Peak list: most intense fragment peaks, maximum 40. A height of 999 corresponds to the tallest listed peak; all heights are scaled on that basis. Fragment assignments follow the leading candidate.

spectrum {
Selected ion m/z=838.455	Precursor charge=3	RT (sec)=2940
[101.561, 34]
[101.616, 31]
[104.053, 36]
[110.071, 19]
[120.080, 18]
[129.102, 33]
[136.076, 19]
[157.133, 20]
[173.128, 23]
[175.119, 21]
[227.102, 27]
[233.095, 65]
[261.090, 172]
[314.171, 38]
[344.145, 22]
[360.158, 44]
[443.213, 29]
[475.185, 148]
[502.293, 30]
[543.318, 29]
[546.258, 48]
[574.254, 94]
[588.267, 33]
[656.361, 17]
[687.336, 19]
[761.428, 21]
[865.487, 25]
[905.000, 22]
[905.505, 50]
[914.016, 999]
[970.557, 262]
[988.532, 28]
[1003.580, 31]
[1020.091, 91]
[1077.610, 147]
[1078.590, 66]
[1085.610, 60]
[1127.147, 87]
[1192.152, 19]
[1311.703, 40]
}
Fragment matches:
| m/z | ion |
|---|---|
| 175.119 | y1+ |
| 1003.580 | y10+ |
| 502.293 | y10++ |
| 865.487 | y17++ |
| 914.016 | y18++ |
| 970.557 | y19++ |
| 1020.091 | y20++ |
| 1077.610 | y21++ |
| 1127.147 | y22++ |
| 261.090 | b2+ |
| 360.158 | b3+ |
| 475.185 | b4+ |
| 574.254 | b5+ |
| 687.336 | b6+ |
| 905.505 | y18-NH3++ |
| 233.095 | a2+ |
| 546.258 | a5+ |
| 314.171 | int VDV |
| 344.145 | int EVD |
| 443.213 | int EVDV |
| 104.053 | imm(M) |
| 120.080 | imm(F) |
Top candidate: MEVDVIPTGNLLIDRALGVGGFAR
Probability correct: 0.90
Next best: -
Modifications: none; Molecular formula: C111H185N31O33S; Bonds covered: 8 of 23; Residues the ladder does not order: M1-E2, T8-D14, R15-A23

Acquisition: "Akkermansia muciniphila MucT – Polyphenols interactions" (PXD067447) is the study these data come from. Origin (species): Akkermansia muciniphila ATCC BAA-835. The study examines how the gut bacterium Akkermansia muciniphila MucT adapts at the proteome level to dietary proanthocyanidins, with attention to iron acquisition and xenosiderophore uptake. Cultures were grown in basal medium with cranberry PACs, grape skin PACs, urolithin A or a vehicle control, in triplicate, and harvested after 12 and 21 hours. Recorded for this sample: strain: MucT (ATCC BAA-835); material: cells; medium: basal medium; treatment: vehicle control; time: 21 h. Protein digestion was performed with trypsin. Spectra were recorded on Orbitrap Exploris 480 using HCD fragmentation.